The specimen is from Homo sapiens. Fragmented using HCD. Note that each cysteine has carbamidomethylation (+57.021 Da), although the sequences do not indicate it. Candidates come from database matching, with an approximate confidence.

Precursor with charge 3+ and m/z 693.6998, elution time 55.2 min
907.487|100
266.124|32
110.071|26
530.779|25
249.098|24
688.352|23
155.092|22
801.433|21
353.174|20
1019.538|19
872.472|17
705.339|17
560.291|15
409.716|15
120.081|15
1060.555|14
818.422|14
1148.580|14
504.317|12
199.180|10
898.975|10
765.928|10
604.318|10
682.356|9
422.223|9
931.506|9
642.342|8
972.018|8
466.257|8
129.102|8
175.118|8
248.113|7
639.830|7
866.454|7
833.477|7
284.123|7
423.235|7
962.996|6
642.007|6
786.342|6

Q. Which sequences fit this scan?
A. RHQPADLLEFALQHFTR - 99%

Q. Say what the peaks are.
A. 110.07 imm(H); 120.08 imm(F); 175.12 y_1+; 266.12 int HQ; 284.12 int PAD; 353.17 b_6++; 409.72 b_7++; 422.22 b_3+; 423.24 y_3+; 466.26 b_8++; 530.78 b_9++; 560.29 y_4+; 604.32 b_10++; 639.83 b_11++; 688.35 y_5+; 705.34 b_6+; 801.43 y_6+; 818.42 b_7+; 872.47 y_7+; 931.51 b_8+; 1019.54 y_8+; 1060.56 b_9+; 1148.58 y_9+